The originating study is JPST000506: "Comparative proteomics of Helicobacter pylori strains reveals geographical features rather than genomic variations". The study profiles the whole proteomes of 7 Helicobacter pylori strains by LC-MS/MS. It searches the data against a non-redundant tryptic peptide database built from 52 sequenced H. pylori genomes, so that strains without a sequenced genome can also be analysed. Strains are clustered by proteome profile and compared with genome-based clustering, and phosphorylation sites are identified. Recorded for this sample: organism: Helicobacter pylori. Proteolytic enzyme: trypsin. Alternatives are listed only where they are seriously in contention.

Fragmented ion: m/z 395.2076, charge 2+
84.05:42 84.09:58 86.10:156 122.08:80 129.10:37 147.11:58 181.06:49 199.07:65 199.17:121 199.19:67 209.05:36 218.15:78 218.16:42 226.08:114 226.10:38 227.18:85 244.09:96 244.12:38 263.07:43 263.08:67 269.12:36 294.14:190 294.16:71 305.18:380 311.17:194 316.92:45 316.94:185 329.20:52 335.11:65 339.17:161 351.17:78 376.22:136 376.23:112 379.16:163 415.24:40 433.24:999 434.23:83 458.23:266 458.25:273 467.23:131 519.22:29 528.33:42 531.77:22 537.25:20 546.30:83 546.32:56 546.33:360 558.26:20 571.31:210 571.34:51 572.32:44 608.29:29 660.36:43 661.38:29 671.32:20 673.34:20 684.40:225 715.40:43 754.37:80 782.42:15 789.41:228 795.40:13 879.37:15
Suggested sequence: ENLGASAK
Certainty: firm, 99%
PTMs: none
Chemical formula: C32H56N10O13
Monoisotopic mass: 788.4028 Da
Intensity explained: 41%
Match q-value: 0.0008
Precursor neutral mass: 788.401 Da
Annotated peaks: y1 147.11 | y2 218.15 | b2-H2O 226.08 | b2 244.09 | y3 305.18 | b3-H2O 339.17 | y4 376.22 | y5 433.24 | b5-H2O 467.23 | y6 546.33 | y7 660.36 | prec 789.41